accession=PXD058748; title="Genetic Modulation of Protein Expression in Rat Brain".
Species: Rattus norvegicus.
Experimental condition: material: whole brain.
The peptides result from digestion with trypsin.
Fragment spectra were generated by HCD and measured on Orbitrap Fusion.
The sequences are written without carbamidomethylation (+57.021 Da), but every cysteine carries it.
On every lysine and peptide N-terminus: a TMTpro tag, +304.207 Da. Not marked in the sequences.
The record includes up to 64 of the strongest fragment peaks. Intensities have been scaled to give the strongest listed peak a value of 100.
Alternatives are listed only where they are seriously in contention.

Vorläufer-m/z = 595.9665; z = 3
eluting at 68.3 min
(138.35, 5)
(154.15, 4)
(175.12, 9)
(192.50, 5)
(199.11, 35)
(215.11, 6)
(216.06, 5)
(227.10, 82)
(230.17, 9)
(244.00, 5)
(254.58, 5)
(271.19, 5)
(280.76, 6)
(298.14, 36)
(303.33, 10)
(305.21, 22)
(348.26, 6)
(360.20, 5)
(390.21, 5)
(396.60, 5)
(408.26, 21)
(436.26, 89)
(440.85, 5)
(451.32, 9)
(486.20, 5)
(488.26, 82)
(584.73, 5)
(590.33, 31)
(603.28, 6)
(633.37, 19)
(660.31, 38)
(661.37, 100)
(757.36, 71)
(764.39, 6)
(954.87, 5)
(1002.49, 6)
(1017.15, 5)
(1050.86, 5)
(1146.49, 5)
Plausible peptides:
  MPGAPEAAPGDGAGAGR (high)
Modifications: only the fixed ones
Elemental formula: C68[13C]7H121N21[15N]2O25S
Precursor error: -1.3 ppm
Matched intensity: 83%
Backbone bonds with an ion: 9 of 16
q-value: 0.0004
From protein: Rho-associated protein kinase 2 (Rock2, A0A8I6A7C5)
Identified fragments: 175.12 [y1], 199.11 [internal PE-CO], 215.11 [y2-NH3], 227.10 [internal PE], 298.14 [internal APE], 305.21 [whole tag], 360.20 [y4], 408.26 [a1], 436.26 [b1], 488.26 [y6], 590.33 [b3], 603.28 [y7], 633.37 [a4], 660.31 [y8], 661.37 [b4], 757.36 [y9]